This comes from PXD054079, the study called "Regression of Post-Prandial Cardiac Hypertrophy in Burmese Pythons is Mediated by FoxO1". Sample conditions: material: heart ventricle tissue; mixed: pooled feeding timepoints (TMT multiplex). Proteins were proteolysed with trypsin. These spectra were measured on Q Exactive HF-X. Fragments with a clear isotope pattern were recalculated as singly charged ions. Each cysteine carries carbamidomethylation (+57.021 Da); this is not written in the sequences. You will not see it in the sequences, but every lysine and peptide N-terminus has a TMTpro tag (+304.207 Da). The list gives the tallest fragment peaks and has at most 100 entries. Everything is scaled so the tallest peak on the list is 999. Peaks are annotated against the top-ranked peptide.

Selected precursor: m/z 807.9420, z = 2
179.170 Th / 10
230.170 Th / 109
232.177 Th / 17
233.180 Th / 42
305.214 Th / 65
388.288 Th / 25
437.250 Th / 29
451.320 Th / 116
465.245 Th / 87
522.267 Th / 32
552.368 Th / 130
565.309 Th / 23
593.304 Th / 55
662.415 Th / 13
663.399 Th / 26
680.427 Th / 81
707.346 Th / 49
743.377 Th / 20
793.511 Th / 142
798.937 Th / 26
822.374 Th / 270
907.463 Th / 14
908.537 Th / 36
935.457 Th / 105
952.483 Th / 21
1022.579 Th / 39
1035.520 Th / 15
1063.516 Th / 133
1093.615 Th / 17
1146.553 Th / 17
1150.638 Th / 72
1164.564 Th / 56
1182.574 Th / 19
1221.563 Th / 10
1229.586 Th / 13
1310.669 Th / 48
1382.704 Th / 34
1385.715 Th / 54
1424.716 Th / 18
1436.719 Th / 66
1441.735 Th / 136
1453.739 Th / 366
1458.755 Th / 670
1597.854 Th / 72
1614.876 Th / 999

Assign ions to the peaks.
[(451.320, "y1 +K"), (552.368, "y2 +T"), (680.427, "y3 +Q"), (793.511, "y4 +L"), (908.537, "y5 +D"), (1022.579, "y6 +N"), (1093.615, "y7 +A"), (1150.638, "y8 +G"), (465.245, "b1 +C"), (522.267, "b2 +G"), (593.304, "b3 +A"), (707.346, "b4 +N"), (822.374, "b5 +D"), (935.457, "b6 +L"), (1063.516, "b7 +Q"), (1164.564, "b8 +T"), (662.415, "y3-H2O"), (663.399, "y3-NH3"), (1146.553, "b8-H2O"), (437.250, "a1"), (565.309, "a3"), (907.463, "a6"), (1035.520, "a7"), (798.937, "precursor-H2O^2"), (1614.876, "precursor"), (305.214, "tag ion")]

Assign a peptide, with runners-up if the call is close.
CGANDLQTK
Probability: 99%

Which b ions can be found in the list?
b1, b2, b3, b4, b5, b6, b7 and b8.